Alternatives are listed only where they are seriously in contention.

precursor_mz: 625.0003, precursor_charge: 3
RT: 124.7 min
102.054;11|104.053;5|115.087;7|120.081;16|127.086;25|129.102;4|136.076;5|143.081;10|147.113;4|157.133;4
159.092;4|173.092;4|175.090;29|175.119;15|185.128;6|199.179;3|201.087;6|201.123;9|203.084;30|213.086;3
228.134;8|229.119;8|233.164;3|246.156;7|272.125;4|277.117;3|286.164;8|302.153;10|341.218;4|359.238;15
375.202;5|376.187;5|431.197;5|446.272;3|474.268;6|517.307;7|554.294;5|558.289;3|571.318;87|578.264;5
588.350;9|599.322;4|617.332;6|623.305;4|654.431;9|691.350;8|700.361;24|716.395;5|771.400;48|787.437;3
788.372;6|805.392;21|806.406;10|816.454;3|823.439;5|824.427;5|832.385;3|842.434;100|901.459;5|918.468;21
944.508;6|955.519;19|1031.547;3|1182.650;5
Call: AMVEFLNLIAAEPDIAR - high, 99%
Elemental formula: C84H137N21O25S
Theoretical neutral mass: 1871.9815 Da
Precursor mass error: -1.3 ppm
Share of listed intensity explained: 82%
Bond coverage: 15 of 16
Measured neutral mass: 1871.979 Da
Order not shown by the fragments: A1-M2
Fragment assignments: y1 = 175.119, y2 = 246.156, y3 = 359.238, y4 = 474.268, y5 = 571.318, y5 2+ = 286.164, y6 = 700.361, y7 = 771.400, y8 = 842.434, y9 = 955.519, y11 = 1182.650, b2 = 203.084, b3 = 302.153, b4 = 431.197, b5 = 578.264, b6 = 691.350, b7 = 805.392, b8 = 918.468, b9 = 1031.547, y5-NH3 = 554.294, y8-H2O = 824.427, b7-NH3 = 788.372, b8-NH3 = 901.459, a2 = 175.090, internal AA-CO = 115.087, internal AA = 143.081, internal IA-CO = 157.133, internal AE-CO = 173.092, internal IA = 185.128, internal AE = 201.087, internal VE-CO = 201.123, internal PD = 213.086, internal LN = 228.134, internal VE = 229.119, internal AAE = 272.125, internal EF = 277.117, internal LNL = 341.218, internal FLN = 375.202, internal VEF = 376.187, imm E = 102.054, imm M = 104.053, imm F = 120.081

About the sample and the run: Proteins were proteolysed with trypsin. The measurements used Orbitrap Exploris 480 as the mass spectrometer and HCD for fragmentation.